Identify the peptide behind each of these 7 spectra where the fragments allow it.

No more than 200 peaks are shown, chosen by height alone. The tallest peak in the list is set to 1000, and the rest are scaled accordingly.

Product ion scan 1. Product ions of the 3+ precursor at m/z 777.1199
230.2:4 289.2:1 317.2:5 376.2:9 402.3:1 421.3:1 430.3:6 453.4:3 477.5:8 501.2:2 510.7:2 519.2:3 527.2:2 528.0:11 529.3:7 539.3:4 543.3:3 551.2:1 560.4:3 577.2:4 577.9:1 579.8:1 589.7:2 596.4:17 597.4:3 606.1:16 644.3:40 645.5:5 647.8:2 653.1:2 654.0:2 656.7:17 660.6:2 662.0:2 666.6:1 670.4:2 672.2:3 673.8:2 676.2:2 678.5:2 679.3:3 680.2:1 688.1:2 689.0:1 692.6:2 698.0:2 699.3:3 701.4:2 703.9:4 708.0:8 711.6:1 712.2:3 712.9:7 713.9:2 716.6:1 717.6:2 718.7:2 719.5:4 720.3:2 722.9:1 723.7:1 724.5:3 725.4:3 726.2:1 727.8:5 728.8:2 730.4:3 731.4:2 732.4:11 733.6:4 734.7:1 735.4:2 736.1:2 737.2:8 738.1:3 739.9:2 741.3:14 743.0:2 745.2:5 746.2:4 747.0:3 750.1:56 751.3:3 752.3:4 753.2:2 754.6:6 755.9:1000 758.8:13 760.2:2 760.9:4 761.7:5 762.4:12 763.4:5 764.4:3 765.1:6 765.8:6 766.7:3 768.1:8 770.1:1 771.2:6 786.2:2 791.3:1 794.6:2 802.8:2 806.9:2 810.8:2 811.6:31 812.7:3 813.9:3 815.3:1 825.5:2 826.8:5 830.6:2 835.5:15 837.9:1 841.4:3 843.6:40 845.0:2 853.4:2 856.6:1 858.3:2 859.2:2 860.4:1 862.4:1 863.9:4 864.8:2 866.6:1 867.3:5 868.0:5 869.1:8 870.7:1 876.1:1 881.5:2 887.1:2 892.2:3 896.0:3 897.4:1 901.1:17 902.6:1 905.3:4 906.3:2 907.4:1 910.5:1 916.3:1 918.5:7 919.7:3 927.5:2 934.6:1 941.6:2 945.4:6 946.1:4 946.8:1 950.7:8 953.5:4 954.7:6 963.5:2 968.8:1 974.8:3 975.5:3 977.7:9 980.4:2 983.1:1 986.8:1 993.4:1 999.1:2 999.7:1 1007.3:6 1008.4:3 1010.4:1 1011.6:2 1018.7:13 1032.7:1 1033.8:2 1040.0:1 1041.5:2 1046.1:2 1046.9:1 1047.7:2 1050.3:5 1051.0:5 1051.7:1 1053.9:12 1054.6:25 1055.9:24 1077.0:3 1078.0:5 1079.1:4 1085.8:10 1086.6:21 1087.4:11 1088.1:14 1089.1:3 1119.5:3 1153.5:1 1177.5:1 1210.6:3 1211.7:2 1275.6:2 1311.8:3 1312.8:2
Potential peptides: no peptide assigned
Observed mass: 2328.338 Da

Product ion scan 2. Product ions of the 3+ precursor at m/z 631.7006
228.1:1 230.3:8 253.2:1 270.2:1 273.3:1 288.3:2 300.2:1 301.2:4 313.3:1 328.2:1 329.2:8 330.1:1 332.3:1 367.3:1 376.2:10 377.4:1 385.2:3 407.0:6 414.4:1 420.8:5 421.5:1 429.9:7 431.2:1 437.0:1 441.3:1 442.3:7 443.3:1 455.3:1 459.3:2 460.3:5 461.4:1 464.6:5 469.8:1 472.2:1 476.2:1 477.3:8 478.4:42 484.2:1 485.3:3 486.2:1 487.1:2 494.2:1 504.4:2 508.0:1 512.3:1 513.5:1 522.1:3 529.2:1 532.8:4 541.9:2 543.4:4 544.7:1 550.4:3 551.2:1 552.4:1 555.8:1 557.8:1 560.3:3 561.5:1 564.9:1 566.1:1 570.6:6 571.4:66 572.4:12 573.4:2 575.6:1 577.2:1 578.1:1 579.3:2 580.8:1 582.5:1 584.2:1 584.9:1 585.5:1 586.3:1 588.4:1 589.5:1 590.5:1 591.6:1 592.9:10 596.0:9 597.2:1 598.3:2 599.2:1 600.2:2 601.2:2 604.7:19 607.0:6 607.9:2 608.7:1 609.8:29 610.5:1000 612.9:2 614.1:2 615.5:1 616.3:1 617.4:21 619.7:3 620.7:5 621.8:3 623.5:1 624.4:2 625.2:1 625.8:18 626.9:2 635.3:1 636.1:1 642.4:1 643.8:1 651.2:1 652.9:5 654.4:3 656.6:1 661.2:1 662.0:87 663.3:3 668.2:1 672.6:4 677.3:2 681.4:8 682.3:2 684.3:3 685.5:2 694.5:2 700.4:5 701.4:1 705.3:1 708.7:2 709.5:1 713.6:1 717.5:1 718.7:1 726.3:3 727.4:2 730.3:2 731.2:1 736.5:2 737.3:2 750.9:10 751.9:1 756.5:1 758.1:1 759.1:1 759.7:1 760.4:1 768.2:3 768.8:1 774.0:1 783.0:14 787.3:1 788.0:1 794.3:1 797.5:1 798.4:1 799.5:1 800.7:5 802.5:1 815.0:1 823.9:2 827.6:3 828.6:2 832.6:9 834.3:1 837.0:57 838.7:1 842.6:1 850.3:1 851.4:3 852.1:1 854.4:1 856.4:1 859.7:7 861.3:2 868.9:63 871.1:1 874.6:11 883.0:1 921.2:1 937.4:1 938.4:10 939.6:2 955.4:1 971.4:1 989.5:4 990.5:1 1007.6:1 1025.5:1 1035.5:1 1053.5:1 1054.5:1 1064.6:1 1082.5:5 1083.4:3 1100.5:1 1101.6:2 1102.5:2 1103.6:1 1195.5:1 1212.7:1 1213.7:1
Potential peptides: no reliable match
Observed mass: 1892.080 Da

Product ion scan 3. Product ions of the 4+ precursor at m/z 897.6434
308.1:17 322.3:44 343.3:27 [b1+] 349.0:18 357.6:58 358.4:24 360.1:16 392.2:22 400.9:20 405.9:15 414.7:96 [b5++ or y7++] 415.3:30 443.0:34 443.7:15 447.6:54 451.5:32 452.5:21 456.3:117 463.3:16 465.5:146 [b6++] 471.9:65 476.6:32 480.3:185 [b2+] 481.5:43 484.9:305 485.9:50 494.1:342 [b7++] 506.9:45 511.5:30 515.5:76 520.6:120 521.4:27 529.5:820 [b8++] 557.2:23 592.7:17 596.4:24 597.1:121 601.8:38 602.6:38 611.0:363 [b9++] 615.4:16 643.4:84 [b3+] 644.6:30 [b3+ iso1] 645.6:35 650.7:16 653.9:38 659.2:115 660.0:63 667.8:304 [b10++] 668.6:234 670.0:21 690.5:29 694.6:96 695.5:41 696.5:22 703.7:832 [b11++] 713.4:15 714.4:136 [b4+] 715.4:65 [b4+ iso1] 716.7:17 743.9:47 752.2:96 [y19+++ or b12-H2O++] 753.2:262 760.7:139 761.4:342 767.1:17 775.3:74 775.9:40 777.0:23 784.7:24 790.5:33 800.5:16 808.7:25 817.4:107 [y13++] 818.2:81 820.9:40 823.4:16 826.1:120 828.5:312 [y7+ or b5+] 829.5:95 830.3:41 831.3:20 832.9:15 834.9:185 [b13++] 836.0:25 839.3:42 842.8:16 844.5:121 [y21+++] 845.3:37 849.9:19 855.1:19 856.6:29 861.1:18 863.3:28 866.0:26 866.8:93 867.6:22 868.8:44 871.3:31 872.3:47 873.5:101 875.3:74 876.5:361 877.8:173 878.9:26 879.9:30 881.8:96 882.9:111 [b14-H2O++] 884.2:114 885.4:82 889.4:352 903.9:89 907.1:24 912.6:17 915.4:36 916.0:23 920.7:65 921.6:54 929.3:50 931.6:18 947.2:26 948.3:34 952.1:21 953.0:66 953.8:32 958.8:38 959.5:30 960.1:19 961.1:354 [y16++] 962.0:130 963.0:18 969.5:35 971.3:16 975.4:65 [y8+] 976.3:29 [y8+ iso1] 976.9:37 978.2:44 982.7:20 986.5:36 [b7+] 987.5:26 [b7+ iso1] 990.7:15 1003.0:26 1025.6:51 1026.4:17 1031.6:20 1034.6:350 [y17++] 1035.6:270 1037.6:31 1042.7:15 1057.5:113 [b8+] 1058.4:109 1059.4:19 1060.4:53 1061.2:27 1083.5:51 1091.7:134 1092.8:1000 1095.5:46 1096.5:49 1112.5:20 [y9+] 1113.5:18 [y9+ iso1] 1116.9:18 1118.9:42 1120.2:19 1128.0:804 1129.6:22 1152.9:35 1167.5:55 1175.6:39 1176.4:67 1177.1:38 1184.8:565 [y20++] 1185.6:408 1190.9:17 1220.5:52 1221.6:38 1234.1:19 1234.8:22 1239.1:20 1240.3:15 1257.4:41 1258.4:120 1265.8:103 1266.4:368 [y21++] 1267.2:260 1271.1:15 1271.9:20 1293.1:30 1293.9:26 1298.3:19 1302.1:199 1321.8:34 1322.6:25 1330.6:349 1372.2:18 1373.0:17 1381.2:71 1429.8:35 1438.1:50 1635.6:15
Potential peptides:
  [+229.1629]-LHYANTGAYNADFDGDEMNM[+15.9949]HFPQNENAR 50%
  [+229.1629]-LHYANTGAYNADFDGDEM[+15.9949]NMHFPQNENAR 45%
Same sequence; the site is what is uncertain.
Source protein: DNA-directed RNA polymerase I subunit RPA190 (RPA190, P10964) | Observed mass: 3586.544 Da

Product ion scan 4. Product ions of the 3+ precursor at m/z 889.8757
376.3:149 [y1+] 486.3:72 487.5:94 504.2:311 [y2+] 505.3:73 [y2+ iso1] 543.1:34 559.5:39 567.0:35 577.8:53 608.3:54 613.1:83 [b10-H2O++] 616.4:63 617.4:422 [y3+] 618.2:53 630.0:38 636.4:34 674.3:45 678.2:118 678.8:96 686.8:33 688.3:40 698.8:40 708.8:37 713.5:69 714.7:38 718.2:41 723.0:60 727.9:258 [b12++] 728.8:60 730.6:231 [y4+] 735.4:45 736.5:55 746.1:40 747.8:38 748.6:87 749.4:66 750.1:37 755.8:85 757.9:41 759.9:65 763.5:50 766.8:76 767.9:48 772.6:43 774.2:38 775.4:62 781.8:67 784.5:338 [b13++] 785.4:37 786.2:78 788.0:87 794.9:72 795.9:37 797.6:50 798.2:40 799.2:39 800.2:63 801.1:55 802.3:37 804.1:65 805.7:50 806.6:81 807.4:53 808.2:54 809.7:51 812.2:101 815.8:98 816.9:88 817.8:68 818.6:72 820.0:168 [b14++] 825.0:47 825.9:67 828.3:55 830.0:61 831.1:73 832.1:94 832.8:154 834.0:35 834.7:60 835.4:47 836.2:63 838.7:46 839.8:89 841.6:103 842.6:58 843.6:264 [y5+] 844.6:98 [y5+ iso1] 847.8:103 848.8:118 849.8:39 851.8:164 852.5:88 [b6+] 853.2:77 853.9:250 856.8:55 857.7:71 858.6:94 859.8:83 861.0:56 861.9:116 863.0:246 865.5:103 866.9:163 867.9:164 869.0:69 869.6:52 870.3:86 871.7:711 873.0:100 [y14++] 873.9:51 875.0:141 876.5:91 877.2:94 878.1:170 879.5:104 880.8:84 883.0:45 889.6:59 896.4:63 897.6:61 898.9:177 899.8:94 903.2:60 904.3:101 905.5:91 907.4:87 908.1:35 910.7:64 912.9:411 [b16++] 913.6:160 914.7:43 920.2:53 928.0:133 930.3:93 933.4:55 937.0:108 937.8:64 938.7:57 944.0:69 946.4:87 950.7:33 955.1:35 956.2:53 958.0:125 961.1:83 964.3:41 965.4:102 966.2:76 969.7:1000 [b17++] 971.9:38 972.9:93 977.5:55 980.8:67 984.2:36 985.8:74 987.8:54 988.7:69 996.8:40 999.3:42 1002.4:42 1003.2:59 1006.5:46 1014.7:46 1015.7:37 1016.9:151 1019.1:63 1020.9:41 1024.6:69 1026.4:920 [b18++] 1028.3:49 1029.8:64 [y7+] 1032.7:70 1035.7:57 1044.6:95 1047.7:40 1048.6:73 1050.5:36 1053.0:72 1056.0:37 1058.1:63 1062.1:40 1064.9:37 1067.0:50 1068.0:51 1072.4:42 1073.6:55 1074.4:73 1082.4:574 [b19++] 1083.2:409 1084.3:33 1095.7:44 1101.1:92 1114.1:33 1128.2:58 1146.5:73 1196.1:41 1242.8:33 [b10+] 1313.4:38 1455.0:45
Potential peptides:
  [+229.1629]-AIPIVEAM[+15.9949]TALVLADALLIQK[+229.1629] 99%
Source protein: Chorismate synthase ARO2 (ARO2, P28777) | Observed mass: 2666.605 Da

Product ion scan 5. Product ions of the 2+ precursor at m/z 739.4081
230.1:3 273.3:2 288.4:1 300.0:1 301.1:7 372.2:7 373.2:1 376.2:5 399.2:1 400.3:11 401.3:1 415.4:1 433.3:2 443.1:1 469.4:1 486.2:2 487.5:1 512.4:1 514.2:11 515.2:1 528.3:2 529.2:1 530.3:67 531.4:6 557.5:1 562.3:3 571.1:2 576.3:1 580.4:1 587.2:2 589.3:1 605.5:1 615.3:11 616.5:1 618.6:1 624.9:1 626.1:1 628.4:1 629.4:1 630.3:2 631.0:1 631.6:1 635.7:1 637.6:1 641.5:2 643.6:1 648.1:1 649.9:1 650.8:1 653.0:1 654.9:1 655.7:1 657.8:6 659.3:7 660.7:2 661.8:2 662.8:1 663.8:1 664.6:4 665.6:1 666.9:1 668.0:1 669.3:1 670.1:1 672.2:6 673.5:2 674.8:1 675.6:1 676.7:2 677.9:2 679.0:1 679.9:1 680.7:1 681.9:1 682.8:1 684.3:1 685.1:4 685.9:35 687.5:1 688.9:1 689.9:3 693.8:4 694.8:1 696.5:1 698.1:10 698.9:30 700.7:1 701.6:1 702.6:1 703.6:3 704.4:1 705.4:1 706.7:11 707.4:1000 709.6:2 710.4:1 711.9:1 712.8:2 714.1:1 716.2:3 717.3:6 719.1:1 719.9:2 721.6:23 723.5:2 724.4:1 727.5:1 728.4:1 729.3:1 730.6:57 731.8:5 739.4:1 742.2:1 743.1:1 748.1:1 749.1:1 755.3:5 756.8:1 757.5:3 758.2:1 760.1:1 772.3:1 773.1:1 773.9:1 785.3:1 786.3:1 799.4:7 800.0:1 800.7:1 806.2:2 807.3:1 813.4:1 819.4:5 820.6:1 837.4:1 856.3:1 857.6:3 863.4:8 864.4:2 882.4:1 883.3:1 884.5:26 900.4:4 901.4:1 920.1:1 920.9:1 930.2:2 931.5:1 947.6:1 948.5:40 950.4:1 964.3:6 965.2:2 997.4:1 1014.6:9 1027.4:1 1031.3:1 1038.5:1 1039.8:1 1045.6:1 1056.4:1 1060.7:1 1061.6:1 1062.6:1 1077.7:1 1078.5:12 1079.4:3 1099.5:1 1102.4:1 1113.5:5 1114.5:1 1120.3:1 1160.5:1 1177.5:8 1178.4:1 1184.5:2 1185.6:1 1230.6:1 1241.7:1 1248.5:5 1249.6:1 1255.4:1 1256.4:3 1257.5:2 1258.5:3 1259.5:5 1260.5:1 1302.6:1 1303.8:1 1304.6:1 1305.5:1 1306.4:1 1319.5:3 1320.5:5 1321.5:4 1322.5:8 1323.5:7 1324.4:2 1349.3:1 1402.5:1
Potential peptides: none found
Observed mass: 1476.802 Da

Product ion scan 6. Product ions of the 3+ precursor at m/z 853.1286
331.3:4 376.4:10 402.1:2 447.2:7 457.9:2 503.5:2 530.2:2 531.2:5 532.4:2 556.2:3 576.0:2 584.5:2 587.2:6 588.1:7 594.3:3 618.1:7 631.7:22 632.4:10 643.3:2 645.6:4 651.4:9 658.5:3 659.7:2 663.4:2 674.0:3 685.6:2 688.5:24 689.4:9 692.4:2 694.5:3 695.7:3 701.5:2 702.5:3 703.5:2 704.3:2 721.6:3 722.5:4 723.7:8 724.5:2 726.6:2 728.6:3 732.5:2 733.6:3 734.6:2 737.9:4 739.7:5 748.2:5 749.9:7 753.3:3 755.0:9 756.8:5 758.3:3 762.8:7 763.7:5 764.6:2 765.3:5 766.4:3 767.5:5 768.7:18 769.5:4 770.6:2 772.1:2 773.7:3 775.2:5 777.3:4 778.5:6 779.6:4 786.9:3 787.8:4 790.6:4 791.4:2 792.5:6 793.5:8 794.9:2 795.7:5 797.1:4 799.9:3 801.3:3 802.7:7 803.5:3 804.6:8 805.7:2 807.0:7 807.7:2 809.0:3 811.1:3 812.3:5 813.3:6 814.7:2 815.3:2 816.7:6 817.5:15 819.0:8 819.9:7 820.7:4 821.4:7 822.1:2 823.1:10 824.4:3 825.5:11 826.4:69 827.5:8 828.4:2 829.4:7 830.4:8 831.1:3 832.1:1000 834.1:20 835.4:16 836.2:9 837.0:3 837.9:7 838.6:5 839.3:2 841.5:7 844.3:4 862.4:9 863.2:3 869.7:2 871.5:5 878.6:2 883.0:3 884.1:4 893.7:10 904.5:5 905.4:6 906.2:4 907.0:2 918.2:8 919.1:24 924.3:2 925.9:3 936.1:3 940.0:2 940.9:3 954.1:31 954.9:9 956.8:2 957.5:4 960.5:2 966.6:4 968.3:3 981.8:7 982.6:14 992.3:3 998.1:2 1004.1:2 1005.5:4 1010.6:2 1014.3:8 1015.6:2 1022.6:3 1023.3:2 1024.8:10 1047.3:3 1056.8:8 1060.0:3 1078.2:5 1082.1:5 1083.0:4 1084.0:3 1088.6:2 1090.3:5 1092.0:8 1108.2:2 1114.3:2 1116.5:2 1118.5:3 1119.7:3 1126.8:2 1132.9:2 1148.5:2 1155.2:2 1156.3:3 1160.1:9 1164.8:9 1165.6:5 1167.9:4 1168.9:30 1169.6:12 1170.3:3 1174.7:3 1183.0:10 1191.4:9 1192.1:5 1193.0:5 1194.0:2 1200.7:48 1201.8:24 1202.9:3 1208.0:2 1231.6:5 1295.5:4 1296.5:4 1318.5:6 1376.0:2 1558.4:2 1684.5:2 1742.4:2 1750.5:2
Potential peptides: no confident match
Observed mass: 2556.364 Da

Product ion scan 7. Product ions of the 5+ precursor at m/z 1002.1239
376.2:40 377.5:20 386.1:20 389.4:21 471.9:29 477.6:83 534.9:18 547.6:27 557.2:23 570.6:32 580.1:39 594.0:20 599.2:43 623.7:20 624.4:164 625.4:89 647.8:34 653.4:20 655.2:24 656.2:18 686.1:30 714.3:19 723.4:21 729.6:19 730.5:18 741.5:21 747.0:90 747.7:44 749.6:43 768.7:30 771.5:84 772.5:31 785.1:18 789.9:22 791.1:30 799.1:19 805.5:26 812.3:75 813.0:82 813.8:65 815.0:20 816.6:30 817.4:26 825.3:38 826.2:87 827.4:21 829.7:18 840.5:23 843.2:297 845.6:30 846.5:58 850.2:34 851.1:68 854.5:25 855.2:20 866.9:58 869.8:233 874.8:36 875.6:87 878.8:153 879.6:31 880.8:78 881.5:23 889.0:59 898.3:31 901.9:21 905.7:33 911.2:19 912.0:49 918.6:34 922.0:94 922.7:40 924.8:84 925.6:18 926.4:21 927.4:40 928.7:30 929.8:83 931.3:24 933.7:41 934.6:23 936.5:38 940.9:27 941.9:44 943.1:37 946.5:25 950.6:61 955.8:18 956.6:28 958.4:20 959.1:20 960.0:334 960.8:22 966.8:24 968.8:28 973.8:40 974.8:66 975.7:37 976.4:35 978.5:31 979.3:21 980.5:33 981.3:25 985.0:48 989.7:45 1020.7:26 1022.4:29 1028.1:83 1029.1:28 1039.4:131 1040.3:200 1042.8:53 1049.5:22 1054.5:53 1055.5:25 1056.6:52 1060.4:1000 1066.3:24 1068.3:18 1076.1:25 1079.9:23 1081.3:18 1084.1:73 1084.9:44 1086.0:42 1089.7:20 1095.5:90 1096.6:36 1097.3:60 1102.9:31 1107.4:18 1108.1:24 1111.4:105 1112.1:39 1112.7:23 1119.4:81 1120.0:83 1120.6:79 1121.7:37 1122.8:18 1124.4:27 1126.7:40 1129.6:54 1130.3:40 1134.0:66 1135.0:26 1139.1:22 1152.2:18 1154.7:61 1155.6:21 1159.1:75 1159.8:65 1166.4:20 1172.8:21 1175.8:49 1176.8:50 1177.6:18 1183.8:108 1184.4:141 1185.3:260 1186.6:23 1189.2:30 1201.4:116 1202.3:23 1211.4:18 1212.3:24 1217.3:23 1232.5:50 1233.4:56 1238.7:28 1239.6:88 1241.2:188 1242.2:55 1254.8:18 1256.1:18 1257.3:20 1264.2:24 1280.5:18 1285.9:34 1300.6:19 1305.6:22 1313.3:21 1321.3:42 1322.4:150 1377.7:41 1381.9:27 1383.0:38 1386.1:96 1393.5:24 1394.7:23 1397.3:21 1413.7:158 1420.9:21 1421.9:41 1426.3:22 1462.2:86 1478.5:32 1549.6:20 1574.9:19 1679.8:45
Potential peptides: not identified
Observed mass: 5005.583 Da

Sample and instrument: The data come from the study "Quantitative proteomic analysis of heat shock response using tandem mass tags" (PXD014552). This sample is of Saccharomyces cerevisiae origin. Yeast proteome changes during the heat shock response were quantified with TMT 2-plex labelling to assess the precision of peptide-level quantitation using multinotch MS3. Each labelled mix combines two conditions, was fractionated by basic-pH reversed-phase chromatography, and was analysed as a series of fractions; three such experiments were run. Reduction (TCEP), alkylation (iodoacetamide), chloroform-methanol cleanup, trypsin digestion, Sep-Pak desalting, TMT 2-plex labelling, basic-pH C18 fractionation into super-fractions, nano-LC C18 on Orbitrap Fusion/Lumos with CID MS2 ion trap and SPS-HCD MS3 (multinotch). Fragment tolerance: 0.5 m/z.